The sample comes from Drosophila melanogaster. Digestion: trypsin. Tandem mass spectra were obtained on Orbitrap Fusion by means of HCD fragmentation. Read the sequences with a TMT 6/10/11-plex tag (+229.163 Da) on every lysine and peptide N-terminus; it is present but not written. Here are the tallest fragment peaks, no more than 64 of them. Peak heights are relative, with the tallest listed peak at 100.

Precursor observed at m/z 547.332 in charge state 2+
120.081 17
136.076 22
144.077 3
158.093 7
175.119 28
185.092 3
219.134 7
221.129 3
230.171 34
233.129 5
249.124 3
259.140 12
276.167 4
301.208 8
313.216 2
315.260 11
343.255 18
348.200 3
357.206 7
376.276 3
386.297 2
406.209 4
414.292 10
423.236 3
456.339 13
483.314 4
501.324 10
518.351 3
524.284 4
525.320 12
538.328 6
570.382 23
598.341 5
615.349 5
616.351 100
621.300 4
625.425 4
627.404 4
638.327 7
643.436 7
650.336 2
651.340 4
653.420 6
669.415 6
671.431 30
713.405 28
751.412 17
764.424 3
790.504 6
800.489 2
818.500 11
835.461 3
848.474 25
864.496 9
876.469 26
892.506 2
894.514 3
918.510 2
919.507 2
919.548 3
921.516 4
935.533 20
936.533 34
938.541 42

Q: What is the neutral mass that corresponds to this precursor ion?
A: Neutral mass = 2 × (m/z − 1.00728) = 1092.649 Da.

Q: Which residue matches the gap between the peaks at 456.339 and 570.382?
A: Difference 114.043, in line with asparagine (N) (residue mass 114.043).

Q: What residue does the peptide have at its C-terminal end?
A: R = arginine.

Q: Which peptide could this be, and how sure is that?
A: LLNTFTR
How sure: 99%

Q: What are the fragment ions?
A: 120.08 = imm(F) | 158.09 = y1-NH3 | 175.12 = y1 | 230.17 = whole tag | 259.14 = y2-NH3 | 276.17 = y2 | 315.26 = a1 | 343.26 = b1 | 406.21 = y3-NH3 | 423.24 = y3 | 456.34 = b2 | 524.28 = y4 | 538.33 = precursor-H2O 2+ | 570.38 = b3 | 621.30 = y5-NH3 | 638.33 = y5 | 643.44 = a4 | 653.42 = b4-H2O | 671.43 = b4 | 751.41 = y6 | 790.50 = a5 | 800.49 = b5-H2O | 818.50 = b5 | 919.55 = b6

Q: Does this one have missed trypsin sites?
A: It has none.

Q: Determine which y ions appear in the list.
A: y1, y2, y3, y4, y5 and y6.